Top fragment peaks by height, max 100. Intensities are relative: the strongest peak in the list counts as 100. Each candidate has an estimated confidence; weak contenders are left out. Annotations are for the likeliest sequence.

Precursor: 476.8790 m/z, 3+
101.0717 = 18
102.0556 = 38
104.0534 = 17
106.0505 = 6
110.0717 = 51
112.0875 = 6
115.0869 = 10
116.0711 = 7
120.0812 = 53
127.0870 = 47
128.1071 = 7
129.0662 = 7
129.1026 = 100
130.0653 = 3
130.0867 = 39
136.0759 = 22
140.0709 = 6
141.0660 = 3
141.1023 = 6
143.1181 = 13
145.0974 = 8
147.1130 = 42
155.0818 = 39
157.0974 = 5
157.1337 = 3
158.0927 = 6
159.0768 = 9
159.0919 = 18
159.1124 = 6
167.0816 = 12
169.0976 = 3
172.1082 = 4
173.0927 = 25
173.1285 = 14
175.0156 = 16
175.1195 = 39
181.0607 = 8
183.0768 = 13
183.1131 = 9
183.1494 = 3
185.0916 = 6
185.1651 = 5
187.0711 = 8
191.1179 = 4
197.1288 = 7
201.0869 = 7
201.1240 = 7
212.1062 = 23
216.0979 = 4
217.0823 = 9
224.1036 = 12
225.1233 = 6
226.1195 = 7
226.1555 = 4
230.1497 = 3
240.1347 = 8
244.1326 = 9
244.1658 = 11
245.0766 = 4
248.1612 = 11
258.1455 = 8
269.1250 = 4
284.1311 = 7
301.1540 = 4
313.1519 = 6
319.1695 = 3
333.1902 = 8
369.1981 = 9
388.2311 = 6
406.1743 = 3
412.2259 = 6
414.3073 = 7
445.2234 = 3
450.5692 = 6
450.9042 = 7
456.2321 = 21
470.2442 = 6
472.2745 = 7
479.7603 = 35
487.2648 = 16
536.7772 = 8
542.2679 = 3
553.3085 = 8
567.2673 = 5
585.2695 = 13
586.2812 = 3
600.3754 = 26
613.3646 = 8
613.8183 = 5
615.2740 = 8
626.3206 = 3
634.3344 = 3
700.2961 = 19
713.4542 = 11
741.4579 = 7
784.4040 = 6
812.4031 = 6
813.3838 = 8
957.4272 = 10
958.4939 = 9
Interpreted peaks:
  175.1195 y1
  369.1981 y3
  456.2321 y4
  585.2695 y5
  700.2961 y6
  813.3838 y7
  957.4272 y9
  155.0818 b2
  212.1062 b3
  158.0927 y1-NH3
  567.2673 y5-H2O
  284.1311 y5-H2O(2+)
  127.0870 a2
  240.1347 internal GSL-H2O
  258.1455 internal GSL
  102.0556 imm. E
  104.0534 imm. M
  110.0717 imm. H
  112.0875 imm. R-NH3
Putative IDs:
1. GPGEMGSLDESGHR, 99%
Modifications: none
Formula: C56H89N19O23S
Intensity explained: 30%
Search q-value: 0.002
Protein match: Isoform 5 of Immunoglobulin-like and fibronectin type III domain-containing protein 1 (IGFN1, Q86VF2-5)
Position in protein: 1398-1411
Organism: Homo sapiens
Observed mass: 1427.615 Da

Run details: Species sampled: Homo sapiens. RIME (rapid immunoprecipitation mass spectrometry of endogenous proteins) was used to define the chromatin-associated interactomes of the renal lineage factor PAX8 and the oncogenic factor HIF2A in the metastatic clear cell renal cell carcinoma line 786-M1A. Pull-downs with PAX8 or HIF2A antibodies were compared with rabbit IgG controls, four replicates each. Sample conditions: material: cells; health: clear cell renal cell carcinoma; treatment: anti-PAX8 pull-down. The digestion used trypsin. MS instrument: Q Exactive | fragmentation: HCD.